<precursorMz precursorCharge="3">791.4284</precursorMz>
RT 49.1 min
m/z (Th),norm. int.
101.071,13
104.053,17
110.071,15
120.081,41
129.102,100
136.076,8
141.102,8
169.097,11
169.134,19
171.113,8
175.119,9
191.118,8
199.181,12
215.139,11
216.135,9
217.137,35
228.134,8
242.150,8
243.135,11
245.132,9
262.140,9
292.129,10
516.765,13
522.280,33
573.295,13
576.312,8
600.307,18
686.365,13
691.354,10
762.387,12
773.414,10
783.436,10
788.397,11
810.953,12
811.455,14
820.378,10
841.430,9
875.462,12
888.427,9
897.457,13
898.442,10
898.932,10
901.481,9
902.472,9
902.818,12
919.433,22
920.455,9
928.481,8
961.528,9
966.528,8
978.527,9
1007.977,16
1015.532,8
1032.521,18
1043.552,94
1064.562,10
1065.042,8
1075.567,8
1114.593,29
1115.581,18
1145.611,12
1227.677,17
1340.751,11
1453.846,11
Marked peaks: 576.312: y4; 691.354: y5 +D; 762.387: y6 +A; 875.462: y7 +L; 1043.552: y9 +PA; 522.280: y9^2+; 1114.593: y10 +A; 1227.677: y11 +L; 1340.751: y12 +L; 1453.846: y13 +I; 1064.562: y19^2+; 245.132: b2 +IM; 820.378: b7; 919.433: b8 +V; 1032.521: b9 +I; 1145.611: b10 +L; 129.102: y1-H2O; 928.481: y8-H2O; 217.137: a2; 141.102: internal AP-CO; 169.097: internal AP; 228.134: internal QV; 101.071: immonium Q; 104.053: immonium M; 120.081: immonium F
ID: IMQDGFQVILLAPALADDWKK
Confidence: 99%
Molecular formula: C110H174N26O30S
Cleavages seen: 11 of 20
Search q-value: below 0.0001
Species: Akkermansia muciniphila
Measured neutral mass: 2371.263 Da

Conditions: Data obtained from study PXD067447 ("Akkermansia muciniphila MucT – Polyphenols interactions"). This one is from Akkermansia muciniphila ATCC BAA-835. Sample details: strain: MucT (ATCC BAA-835); material: cells; medium: basal medium; treatment: vehicle control; time: 21 h. For digestion, trypsin was used. Instrument: Orbitrap Exploris 480, HCD.